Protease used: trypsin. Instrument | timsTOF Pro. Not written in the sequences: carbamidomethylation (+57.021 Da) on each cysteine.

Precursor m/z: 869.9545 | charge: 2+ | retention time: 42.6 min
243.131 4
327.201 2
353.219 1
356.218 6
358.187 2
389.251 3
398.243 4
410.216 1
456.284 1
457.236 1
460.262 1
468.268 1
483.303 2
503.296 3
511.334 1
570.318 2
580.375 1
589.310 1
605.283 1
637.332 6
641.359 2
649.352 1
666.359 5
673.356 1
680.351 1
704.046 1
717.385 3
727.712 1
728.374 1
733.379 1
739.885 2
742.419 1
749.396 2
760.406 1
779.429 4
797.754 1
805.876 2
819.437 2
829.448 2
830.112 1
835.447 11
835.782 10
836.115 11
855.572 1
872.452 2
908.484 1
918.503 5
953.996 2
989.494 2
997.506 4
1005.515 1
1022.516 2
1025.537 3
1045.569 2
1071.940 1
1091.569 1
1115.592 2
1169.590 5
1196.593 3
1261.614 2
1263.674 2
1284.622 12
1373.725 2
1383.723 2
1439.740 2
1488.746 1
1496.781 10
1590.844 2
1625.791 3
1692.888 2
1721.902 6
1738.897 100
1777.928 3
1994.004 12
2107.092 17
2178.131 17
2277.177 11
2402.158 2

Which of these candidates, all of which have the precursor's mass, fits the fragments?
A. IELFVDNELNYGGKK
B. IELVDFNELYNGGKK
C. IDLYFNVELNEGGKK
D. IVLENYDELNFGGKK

B fits best. Matches (b and y ions) = 11 for A, 14 for B, 2 for C and 3 for D.

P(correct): 99%
Ion assignments: 243.131 [b2], 356.218 [b3], 389.251 [y4], 503.296 [y5], 570.318 [b5], 666.359 [y6], 717.385 [b6], 739.885 [y13-H2O^2], 779.429 [y7], 908.484 [y8], 1005.515 [y9-NH3], 1022.516 [y9], 1169.590 [y10], 1284.622 [y11], 1496.781 [y13], 1625.791 [y14], 1738.897 [prec]